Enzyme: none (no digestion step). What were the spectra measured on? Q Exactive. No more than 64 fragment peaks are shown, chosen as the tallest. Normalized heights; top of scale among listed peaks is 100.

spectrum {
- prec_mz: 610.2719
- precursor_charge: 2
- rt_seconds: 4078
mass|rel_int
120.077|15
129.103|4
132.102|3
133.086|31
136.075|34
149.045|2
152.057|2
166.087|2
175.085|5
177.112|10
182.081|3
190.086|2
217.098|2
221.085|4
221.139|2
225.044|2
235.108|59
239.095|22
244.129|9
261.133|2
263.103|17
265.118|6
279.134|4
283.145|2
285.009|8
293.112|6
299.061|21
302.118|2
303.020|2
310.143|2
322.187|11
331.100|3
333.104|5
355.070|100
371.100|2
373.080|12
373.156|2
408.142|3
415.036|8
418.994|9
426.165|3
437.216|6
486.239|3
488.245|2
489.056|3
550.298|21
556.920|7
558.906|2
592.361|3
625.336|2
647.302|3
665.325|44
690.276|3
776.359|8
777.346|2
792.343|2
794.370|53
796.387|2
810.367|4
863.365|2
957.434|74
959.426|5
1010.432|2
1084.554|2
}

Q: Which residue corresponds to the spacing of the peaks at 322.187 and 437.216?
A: The two peaks differ by 115.029; this matches aspartate (D), residue mass 115.027.

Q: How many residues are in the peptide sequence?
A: Number of residues: 9.

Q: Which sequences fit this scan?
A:
1) DFYEDLDRF (0.99)

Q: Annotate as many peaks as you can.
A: 136.08 = immonium Y; 166.09 = y1; 235.11 = a2; 263.10 = b2; 265.12 = int. YE-CO; 293.11 = int. YE; 322.19 = y2; 408.14 = int. YED; 426.17 = b3; 437.22 = y3; 550.30 = y4; 665.33 = y5; 776.36 = y6-H2O; 777.35 = y6-NH3; 794.37 = y6; 957.43 = y7

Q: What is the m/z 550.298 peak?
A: The peak at m/z 550.298 is assigned to y4, which represents the last 4 residues (LDRF), charge 1+.

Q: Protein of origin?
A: Guanylate cyclase soluble subunit beta-1 (GUCY1B1, Q02153), residues 190 to 198.